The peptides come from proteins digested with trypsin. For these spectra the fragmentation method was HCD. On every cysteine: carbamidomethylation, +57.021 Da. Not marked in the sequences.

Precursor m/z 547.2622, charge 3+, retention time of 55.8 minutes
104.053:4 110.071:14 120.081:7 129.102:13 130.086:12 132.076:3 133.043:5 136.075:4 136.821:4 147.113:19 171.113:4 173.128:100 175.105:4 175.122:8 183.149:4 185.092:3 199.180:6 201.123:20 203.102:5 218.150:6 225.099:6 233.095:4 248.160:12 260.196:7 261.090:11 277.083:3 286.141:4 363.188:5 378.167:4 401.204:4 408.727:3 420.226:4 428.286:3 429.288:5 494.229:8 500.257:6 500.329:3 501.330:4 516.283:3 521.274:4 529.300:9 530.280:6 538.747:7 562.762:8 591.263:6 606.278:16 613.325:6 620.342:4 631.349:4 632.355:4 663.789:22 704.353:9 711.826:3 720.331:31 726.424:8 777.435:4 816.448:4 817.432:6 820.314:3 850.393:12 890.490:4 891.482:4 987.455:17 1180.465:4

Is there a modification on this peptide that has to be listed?
No, none.

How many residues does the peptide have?
Its length is 14 residues.

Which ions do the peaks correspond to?
147.113: y1 +K, 260.196: y2 +I, 420.226: y3 +C, 521.274: y4 +T, 620.342: y5 +V, 850.393: y7 +DD, 987.455: y8 +H, 494.229: y8^2+, 562.762: y9^2+ +H, 606.278: y10^2+ +S, 663.789: y11^2+ +D, 720.331: y12^2+ +I, 201.123: b2 +SL, 129.102: y1-H2O, 130.086: y1-NH3, 173.128: a2, 225.099: int(SH), 110.071: imm. H, 133.043: imm. C(cam)

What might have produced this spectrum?
#1 SLIDSHHDDVTCIK (near certain)